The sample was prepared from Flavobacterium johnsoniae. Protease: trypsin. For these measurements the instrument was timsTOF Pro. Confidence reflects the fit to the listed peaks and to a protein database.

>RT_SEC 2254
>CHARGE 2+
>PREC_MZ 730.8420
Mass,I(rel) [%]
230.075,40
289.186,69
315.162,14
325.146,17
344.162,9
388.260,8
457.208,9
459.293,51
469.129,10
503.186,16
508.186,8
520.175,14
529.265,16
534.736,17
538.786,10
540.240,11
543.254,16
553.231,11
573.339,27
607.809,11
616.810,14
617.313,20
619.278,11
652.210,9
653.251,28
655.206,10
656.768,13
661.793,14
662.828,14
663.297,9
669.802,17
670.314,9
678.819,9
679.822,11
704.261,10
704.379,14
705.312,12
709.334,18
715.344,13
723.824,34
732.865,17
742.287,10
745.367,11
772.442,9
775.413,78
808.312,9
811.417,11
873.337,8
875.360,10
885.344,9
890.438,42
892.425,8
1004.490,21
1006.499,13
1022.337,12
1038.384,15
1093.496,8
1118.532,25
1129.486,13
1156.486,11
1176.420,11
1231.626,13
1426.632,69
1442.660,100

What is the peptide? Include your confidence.
#1 DNLNNDAMNAVAAK [0.99]

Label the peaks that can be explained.
230.075 = b2, 289.186 = y3, 315.162 = a3, 325.146 = b3-H2O, 388.260 = y4, 457.208 = b4, 459.293 = y5, 553.231 = b5-H2O, 573.339 = y6, 704.379 = y7, 775.413 = y8, 890.438 = y9, 1004.490 = y10, 1118.532 = y11, 1231.626 = y12

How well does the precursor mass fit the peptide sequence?
Against the calculated m/z of 730.8435, the error is -2.1 ppm.

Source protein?
Short-chain dehydrogenase (BKM63_01755, A0A1J7BZ92), residues 196 to 209.